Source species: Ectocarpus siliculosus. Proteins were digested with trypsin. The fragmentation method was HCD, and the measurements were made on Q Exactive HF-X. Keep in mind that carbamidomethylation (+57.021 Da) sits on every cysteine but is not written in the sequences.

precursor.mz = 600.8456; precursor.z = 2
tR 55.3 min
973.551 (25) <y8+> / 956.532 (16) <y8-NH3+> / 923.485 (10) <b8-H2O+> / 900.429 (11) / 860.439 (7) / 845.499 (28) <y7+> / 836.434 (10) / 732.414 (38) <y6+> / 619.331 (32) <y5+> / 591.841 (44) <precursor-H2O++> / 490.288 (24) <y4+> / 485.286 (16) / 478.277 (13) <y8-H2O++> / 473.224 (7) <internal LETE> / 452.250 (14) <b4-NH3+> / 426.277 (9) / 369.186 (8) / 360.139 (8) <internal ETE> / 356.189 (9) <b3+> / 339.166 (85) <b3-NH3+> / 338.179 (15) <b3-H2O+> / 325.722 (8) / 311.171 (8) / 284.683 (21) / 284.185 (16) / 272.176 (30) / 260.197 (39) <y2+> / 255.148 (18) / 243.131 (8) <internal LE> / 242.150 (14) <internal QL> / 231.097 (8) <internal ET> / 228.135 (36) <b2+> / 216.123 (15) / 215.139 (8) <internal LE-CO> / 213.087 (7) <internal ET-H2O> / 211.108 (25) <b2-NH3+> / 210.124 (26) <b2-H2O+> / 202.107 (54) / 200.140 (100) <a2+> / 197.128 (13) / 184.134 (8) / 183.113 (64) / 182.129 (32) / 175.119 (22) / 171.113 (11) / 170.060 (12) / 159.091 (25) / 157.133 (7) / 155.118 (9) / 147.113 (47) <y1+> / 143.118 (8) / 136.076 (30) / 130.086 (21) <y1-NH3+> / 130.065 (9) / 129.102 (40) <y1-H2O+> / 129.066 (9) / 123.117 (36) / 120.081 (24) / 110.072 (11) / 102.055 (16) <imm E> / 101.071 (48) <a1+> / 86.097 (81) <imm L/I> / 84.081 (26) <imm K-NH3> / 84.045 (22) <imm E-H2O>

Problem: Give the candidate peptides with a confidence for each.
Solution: QVQLLETEIK, probability 99%

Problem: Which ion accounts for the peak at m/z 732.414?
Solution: m/z: 732.414 | Ion: y6+ | Description: the last 6 residues (LETEIK), charge 1+